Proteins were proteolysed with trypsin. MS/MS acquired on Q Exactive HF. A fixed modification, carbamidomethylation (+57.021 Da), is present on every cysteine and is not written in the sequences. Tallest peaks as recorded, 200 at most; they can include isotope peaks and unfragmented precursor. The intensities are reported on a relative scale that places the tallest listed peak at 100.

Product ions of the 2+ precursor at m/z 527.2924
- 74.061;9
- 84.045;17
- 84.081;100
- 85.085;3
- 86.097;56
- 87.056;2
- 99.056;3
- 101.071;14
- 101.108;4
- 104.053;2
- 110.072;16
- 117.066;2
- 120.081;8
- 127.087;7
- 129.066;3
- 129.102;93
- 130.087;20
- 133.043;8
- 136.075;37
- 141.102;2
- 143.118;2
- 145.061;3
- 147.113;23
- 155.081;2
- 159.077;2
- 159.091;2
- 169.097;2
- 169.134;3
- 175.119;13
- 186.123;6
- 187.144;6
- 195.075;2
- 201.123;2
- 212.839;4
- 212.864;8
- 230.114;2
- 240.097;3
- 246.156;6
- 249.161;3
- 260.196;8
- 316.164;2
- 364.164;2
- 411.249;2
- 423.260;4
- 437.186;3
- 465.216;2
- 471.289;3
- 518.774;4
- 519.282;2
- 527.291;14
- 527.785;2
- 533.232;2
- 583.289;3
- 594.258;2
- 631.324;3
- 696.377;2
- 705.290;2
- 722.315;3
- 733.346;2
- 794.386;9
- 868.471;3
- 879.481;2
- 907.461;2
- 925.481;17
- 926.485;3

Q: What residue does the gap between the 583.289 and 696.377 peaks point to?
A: The gap comes to 113.088. The residue that fits is leucine or isoleucine (L/I), residue mass 113.084.

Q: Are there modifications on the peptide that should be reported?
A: No, none.

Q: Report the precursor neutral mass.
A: 1052.570 Da, from (m/z − 1.00728) × 2.

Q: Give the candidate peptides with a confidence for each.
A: KGTALCYLK
Confidence: firm, 99%

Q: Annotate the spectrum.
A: 74.061 imm. T, 84.081 imm. K-NH3, 85.085 imm. K-NH3 isotope, 86.097 imm. L/I, 101.108 a1, 129.102 y1-H2O, 130.087 y1-NH3, 133.043 imm. C(cam), 136.075 imm. Y, 147.113 y1, 169.097 b2-NH3, 186.123 b2, 230.114 internal-GTA, 260.196 y2, 316.164 b6 2+, 423.260 y3, 437.186 internal-LCY, 471.289 b5, 518.774 prec-NH3 2+, 527.291 prec 2+, 583.289 y4, 631.324 b6, 696.377 y5, 794.386 b7, 868.471 y7, 879.481 a8, 907.461 b8, 925.481 y8, 926.485 y8 isotope

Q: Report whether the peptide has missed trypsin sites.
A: 1 left uncut: after K1.

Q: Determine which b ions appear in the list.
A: b2, b5, b6, b7 and b8.

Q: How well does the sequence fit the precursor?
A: Computed m/z 527.2917, giving +1.3 ppm error.

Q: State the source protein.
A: STI1/HOP DP domain-containing protein (DPMN_087679, A0A9D4QVU0), residues 71 to 79.